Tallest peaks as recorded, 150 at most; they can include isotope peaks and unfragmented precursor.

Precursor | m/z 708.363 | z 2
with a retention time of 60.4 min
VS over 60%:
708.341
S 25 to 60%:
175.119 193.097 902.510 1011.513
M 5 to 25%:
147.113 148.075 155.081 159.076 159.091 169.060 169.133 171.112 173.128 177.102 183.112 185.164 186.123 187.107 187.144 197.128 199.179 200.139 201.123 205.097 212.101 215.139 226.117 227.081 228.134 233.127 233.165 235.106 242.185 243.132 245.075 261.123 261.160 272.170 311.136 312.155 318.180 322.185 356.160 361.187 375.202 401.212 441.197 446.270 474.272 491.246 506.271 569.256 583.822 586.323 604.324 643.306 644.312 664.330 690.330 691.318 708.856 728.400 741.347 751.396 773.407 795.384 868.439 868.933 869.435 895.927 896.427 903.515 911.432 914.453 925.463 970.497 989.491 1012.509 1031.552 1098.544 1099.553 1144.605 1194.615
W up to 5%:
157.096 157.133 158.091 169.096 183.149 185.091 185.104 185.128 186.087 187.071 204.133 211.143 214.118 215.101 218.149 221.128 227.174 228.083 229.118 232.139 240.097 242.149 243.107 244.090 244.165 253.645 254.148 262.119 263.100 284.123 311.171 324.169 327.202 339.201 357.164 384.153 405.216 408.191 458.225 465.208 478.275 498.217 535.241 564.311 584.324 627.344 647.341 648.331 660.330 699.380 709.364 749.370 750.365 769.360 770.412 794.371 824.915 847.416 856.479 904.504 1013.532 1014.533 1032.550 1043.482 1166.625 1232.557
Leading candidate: GFISPYFITD[Carbamidomethyl]AK, moderate
Neutral mass: 1414.711 Da
Peak labels: y1 147.113 | a2 177.102 | y2-H2O 200.139 | y2-NH3 201.123 | b2 205.097 | y2 218.149 | b3 318.180 | b4 405.216 | PYF internal 408.191 | ITD[Carbamidomethyl]A internal 458.225 | y4 491.246 | y5-H2O 586.323 | y5 604.324 | y6 751.396 | PYFITD[Carbamidomethyl] internal 794.371 | y7 914.453 | y8 1011.513 | y8 M+1 1012.509 | y9 1098.544 | y9 M+1 1099.553 | y10-NH3 1194.615

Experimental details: Sample origin: Phaeodactylum tricornutum. Protein digestion was performed with trypsin. These spectra were measured on Q Exactive Plus.